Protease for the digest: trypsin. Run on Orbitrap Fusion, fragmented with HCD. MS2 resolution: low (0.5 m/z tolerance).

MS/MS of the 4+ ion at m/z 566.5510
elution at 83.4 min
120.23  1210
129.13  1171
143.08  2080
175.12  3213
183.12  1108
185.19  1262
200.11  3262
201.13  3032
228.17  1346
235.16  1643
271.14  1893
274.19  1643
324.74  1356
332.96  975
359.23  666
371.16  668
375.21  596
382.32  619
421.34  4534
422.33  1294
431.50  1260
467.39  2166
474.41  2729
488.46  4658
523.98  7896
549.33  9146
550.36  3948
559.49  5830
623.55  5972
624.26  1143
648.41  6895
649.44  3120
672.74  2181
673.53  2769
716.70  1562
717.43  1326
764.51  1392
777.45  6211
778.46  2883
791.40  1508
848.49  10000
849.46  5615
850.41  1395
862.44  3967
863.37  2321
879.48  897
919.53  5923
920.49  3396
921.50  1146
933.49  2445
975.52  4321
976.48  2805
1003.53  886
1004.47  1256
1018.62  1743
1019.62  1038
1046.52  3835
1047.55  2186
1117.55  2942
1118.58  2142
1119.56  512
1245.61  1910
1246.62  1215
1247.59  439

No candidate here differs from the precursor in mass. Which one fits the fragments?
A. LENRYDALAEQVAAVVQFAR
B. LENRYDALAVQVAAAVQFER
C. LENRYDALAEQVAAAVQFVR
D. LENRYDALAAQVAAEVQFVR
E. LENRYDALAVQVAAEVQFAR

D, peptide LENRYDALAAQVAAEVQFVR. b and y ions matched: 9 for A, 12 for B, 15 for C, 24 for D and 12 for E.

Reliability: 99%
Identified fragments:
120.23 → immonium F
175.12 → y1
274.19 → y2
324.74 → y5^2+
421.34 → y3
422.33 → y3 isotope
488.46 → b8^2+
523.98 → b9^2+
549.33 → y4
550.36 → y4 isotope
559.49 → b10^2+
623.55 → b11^2+
648.41 → y5
649.44 → y5 isotope
672.74 → b12^2+
717.43 → y19^3+
777.45 → y6
778.46 → y6 isotope
791.40 → b6
848.49 → y7
849.46 → y7 isotope
862.44 → b7
863.37 → b7 isotope
919.53 → y8
920.49 → y8 isotope
975.52 → b8
976.48 → b8 isotope
1018.62 → y9
1019.62 → y9 isotope
1046.52 → b9
1047.55 → b9 isotope
1117.55 → b10
1118.58 → b10 isotope
1245.61 → b11
1246.62 → b11 isotope